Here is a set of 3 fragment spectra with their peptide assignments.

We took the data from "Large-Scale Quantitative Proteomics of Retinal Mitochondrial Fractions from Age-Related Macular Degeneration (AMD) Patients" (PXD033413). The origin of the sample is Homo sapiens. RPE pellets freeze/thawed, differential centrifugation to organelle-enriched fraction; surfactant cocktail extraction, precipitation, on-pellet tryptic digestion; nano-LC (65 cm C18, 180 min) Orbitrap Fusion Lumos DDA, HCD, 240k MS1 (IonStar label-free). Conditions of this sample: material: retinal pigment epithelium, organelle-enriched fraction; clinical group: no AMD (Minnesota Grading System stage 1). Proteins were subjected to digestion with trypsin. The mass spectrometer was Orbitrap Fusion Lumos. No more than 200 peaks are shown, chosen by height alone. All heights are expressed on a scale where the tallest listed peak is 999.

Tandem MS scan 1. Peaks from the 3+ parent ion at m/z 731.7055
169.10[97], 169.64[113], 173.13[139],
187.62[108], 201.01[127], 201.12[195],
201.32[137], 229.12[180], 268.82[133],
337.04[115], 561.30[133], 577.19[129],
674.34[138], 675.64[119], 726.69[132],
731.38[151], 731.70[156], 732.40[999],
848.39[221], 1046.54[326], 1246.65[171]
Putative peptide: IDGDKDGFVTVDELKDWIK (0.90)
Mods: none
Monoisotopic mass: 2192.1001 Da
Protein match: Calumenin (CALU, O43852)
Order taken from the database: I1-D2, G3-F8, T10-V11, D12-K15, D16-K19
Peak identities:
201.12  a2
229.12  b2
561.30  y4
731.70  parent 3+
848.39  b8
1046.54  y8
1246.65  y10

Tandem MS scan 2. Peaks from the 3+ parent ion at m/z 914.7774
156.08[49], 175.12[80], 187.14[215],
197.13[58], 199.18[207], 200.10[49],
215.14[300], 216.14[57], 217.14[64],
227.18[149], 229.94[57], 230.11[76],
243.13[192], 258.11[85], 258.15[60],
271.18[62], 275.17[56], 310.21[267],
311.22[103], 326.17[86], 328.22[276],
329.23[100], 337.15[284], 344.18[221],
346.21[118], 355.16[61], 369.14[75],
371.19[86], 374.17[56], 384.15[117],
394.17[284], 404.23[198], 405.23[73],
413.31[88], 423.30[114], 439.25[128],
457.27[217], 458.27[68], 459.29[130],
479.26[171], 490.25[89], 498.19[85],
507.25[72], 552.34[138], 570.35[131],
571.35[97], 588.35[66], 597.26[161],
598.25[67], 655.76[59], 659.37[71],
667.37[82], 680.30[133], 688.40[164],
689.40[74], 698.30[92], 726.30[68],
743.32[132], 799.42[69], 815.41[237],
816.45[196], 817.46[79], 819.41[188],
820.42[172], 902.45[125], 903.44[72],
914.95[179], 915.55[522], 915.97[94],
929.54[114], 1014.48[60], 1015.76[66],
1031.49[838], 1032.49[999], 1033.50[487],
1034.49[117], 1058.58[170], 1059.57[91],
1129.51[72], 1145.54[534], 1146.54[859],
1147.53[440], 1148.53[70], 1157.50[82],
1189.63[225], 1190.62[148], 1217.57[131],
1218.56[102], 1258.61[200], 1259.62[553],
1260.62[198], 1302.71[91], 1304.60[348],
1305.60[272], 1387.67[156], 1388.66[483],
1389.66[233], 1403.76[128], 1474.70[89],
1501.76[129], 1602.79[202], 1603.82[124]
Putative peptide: LEQEENPGNDNVTIMELQTQLAQK (0.99)
Mods: none
Monoisotopic mass: 2741.3178 Da
Protein match: Golgin subfamily A member 4 (GOLGA4, Q13439)
Order taken from the database: L1-E2, E4-N6, P7-V12, T19-Q20, Q23-K24
Peak identities:
215.14  a2
216.14  a2 iso1
243.13  b2
258.15  y2-NH3
275.17  y2
346.21  y3
371.19  b3
459.29  y4
688.40  y6
689.40  y6 iso1
726.30  b6-NH3
743.32  b6
799.42  y7-NH3
816.45  y7
929.54  y8
1058.58  y9
1189.63  y10
1302.71  y11
1403.76  y12
Probable second peptide in the scan: LITIEINPDC[Carbamidomethyl]AAITQR (2+), giving y1 175.12, b2 227.18, b3 328.22, y3 404.23, b5 570.35, y5 588.35, y7 819.41, y9 1031.49, y10 1145.54, y12 1387.67

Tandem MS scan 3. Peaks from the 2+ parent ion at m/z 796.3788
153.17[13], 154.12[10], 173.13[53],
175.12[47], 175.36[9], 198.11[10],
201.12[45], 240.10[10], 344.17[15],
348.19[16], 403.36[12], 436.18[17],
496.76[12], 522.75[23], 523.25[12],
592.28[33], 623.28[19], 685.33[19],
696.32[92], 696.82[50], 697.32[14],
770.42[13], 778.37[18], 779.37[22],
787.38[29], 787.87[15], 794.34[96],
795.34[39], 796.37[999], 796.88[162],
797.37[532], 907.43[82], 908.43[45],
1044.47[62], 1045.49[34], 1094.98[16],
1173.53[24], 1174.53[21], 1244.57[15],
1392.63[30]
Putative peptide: TVFAEHISDEC[Carbamidomethyl]KR (0.99)
Mods: carbamidomethylation on C11
Monoisotopic mass: 1590.7460 Da
Protein match: Large ribosomal subunit protein uL3 (RPL3, P39023)
Order taken from the database: T1-V2, S8-D9, E10-K12
Peak identities:
173.13  a2
175.12  y1
201.12  b2
348.19  b3
522.75  y8 2+
523.25  y8 2+ iso1
592.28  y4
685.33  b6
696.32  y11 2+
696.82  y11 2+ iso1
697.32  y11 2+ iso2
787.38  parent-H2O 2+
794.34  y6
795.34  y6 iso1
796.37  parent 2+
796.88  parent 2+ iso1
907.43  y7
908.43  y7 iso1
1044.47  y8
1173.53  y9
1174.53  y9 iso1
1244.57  y10